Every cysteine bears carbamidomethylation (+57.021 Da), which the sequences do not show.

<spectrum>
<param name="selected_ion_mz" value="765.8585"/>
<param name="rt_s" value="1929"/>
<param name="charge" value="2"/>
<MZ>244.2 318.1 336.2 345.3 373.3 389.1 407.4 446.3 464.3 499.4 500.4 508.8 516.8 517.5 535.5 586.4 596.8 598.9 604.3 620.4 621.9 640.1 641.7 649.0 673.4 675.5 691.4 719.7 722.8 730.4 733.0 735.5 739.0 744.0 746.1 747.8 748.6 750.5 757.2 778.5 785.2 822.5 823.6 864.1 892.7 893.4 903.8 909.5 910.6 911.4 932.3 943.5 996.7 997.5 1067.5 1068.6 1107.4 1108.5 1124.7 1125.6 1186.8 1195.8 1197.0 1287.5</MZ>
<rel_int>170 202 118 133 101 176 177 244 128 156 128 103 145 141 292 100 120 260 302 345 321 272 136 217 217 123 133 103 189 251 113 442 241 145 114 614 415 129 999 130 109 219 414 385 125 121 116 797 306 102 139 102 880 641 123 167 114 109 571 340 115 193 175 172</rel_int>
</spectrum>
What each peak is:
- y2, 244.2
- b3-H2O, 318.1
- b3, 336.2
- y3, 345.3
- b4, 407.4
- b5-H2O, 446.3
- b5, 464.3
- b6, 535.5
- b7-H2O, 604.3
- y5, 620.4
- y13^2, 649.0
- b8-H2O, 691.4
- y14^2, 722.8
- y6, 735.5
- prec-H2O^2, 757.2
- b9-H2O, 778.5
- y7, 822.5
- b10-H2O, 893.4
- y8, 909.5
- y8 isotope, 910.6
- y9, 996.7
- y9 isotope, 997.5
- y10, 1067.5
- y11, 1124.7
- y11 isotope, 1125.6
- y12, 1195.8
- b13, 1287.5
Possible peptides:
1) SFTAGASSSDFQTPK, probability 0.99
Elemental formula: C66H99N17O25
Mass error: +1.7 ppm
Explained intensity: 56%
Backbone bonds with an ion: 12 of 14
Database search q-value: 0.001
Neutral mass: 1529.702 Da

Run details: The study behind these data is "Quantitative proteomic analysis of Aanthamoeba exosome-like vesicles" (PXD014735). Sample: Acanthamoeba castellanii. Sample conditions: strain: ATCC 30010; material: extracellular vesicles from culture supernatant; medium: PYG medium (proteose peptone yeast extract glucose); extract: exosome-like vesicle protein, trypsin digest, desalted. The protein sample was treated with trypsin for digestion. Peptides were fragmented with CID and the spectra were recorded on LTQ Orbitrap. Fragment masses are of low resolution, good to about 0.5 m/z.